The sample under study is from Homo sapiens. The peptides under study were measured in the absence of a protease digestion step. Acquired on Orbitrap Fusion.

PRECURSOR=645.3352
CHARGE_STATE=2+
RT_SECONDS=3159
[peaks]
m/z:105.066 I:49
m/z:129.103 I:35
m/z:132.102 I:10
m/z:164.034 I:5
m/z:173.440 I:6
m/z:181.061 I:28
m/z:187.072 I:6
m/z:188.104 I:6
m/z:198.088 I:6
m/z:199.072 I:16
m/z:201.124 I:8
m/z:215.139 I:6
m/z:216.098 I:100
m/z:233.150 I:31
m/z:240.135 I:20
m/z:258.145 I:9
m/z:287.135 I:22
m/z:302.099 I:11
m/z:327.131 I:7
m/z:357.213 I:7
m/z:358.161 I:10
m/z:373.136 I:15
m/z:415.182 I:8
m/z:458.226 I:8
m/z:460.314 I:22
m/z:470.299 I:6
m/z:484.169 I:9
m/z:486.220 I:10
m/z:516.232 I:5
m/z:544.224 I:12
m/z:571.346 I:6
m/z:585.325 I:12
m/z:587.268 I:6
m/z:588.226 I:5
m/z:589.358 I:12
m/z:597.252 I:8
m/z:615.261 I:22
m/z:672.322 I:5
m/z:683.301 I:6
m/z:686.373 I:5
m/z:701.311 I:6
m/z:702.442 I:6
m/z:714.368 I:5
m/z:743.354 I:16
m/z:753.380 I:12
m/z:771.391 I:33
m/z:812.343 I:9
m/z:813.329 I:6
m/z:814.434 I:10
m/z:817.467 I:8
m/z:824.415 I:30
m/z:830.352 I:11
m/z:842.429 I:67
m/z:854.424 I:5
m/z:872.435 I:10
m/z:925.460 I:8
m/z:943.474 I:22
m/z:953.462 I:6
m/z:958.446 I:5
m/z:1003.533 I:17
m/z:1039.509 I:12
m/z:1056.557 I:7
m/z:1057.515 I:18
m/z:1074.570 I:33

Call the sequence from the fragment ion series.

For precursor m/z 645.3352 and charge 2+: neutral mass 1288.656 Da.

y series read C-terminus first; origin at water plus a proton (19.018):
y1 132.102: +113.084 = L/I
y2 233.150: +101.048 = T
y4 460.314: +227.164 = perhaps K + V (order unknown)
y5 589.358: +129.044 = E
y6 702.442: +113.084 = L/I
y7 817.467: +115.025 = D
y? 1003.533: +186.066 = perhaps W, or A + D, or E + G (order unknown)
y? 1074.570: +71.037 = A
Gap from the last y ion to MH+: 215.09 = perhaps N + T, or Q + S (order unknown)

b ladder from the N-terminus, baseline proton = 1.007:
b2 216.098: +215.091 = perhaps N + T, or Q + S (order unknown)
b3 287.135: +71.037 = A
b? 588.226: +301.091 = perhaps D + W (order unknown)
b? 701.311: +113.085 = L/I
b? 830.352: +129.041 = E
b? 958.446: +128.094 = K
b? 1057.515: +99.069 = V
Between the last b ion and the whole peptide (MH+ - H2O): 214.14 = perhaps L/I + T (order unknown)

From these steps alone: <215.091>A<186.066>DLEKVTL. Leu and Ile weigh the same, so both are written L.

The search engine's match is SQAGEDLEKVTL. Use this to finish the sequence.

215.091: SQ, 215.091 by calculation
186.066: GE, 186.064 by calculation
Total: 1288.651 Da calculated, 1288.656 Da from the precursor.

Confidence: 99%
Annotated peaks:
132.102: y1+
187.072: int. GE
188.104: a2+
198.088: b2-H2O+
199.072: b2-NH3+
201.124: int. VT
215.139: y2-H2O+
216.098: b2+
233.150: y2+
240.135: int. EK-H2O
258.145: int. EK
287.135: b3+
302.099: int. GED
327.131: b4-NH3+
357.213: int. EKV
358.161: int. EDL
373.136: int. AGED
415.182: int. GEDL
460.314: y4+
470.299: int. LEKV
571.346: y5-H2O+
588.226: b6+
589.358: y5+
683.301: b7-H2O+
701.311: b7+
702.442: y6+
812.343: b8-H2O+
813.329: b8-NH3+
817.467: y7+
830.352: b8+
958.446: b9+
1003.533: y9+
1039.509: b10-H2O+
1056.557: y10-H2O+
1057.515: b10+
1074.570: y10+